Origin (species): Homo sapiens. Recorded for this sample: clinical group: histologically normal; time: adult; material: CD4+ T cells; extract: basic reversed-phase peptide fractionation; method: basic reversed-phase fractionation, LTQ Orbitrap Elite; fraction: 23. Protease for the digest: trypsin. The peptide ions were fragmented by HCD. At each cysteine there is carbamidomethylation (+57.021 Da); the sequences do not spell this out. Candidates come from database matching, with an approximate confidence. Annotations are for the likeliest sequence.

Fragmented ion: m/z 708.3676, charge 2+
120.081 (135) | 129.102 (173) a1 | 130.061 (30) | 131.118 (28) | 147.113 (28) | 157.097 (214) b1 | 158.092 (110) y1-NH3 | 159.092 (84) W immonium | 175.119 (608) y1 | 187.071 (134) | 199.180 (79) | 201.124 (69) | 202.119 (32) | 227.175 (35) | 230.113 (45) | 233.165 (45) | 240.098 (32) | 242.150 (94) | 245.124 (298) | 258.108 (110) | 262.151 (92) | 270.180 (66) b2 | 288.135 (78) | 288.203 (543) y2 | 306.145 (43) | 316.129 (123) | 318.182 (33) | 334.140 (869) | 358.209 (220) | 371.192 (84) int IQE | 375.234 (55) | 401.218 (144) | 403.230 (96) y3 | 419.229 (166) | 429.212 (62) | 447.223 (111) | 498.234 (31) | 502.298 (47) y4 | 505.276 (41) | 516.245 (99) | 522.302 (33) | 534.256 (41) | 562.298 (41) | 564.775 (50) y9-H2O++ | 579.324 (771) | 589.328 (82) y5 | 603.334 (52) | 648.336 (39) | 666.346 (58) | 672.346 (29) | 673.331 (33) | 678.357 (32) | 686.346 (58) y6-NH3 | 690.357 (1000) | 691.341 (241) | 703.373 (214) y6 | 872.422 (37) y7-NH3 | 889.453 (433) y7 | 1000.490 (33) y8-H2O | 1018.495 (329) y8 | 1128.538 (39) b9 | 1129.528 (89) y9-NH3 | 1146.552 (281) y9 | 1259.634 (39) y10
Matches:
* [Carbamyl]-LIQEWNSVDLR | 99%
Explained intensity: 39%; Backbone bonds with an ion: 10 of 10; Observed mass: 1414.721 Da; Order not shown by the fragments: none